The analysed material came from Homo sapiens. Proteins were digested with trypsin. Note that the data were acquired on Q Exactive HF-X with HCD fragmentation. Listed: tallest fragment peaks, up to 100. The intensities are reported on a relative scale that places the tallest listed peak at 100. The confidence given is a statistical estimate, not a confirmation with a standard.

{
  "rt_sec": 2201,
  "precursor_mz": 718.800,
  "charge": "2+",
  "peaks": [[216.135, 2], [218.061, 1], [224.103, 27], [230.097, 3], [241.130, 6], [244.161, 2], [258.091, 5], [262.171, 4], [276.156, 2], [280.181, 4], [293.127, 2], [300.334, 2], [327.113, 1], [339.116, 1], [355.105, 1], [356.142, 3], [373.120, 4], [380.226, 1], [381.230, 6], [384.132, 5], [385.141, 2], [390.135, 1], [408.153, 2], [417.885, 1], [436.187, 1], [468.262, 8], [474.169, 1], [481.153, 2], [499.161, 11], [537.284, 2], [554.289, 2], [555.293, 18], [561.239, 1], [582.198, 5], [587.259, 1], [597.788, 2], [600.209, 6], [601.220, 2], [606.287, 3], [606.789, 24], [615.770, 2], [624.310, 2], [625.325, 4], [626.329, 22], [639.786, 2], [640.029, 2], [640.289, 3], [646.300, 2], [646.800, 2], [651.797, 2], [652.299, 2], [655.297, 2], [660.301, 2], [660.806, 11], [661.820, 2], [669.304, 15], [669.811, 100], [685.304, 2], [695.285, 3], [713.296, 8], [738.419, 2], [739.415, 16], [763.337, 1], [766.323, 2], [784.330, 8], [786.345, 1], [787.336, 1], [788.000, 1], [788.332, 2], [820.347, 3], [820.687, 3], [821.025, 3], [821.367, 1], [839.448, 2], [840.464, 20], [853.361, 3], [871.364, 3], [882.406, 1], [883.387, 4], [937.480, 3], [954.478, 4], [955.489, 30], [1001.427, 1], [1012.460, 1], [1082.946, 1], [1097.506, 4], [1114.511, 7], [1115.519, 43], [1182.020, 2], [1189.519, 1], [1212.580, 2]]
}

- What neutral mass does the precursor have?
  Multiplying (m/z − 1.00728) by 2 gives a neutral mass of 1435.585 Da.

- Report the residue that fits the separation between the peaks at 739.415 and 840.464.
  A gap of 101.049 fits threonine (T), residue mass 101.048.

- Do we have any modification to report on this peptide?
  Yes, report phosphorylation on S2, carbamidomethylation on C4 and a SILAC label on K13.

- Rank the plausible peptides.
  GS[+79.9663]PC[+57.0215]DTLASSTEK[+4.0251]
Estimated confidence: 99%
Other possibilities: none close

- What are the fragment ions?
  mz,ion
224.103,b3-98
230.097,internal PC[+57.0215]-28
258.091,internal PC[+57.0215]
262.171,y2-18
280.181,y2
373.120,internal PC[+57.0215]D
381.230,y3
384.132,b4-98
468.262,y4
474.169,internal PC[+57.0215]DT
499.161,b5-98
537.284,y5-18
555.293,y5
597.788,y11-18^2
600.209,b6-98
606.789,y11^2
626.329,y6
669.811,precursor-98^2
713.296,b7-98
739.415,y7
784.330,b8-98
840.464,y8
871.364,b9-98
937.480,y9-18
955.489,y9
1097.506,y10-18
1115.519,y10
1212.580,y11

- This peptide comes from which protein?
  Nuclear receptor coactivator 1 (NCOA1, Q15788), residues 21 to 33.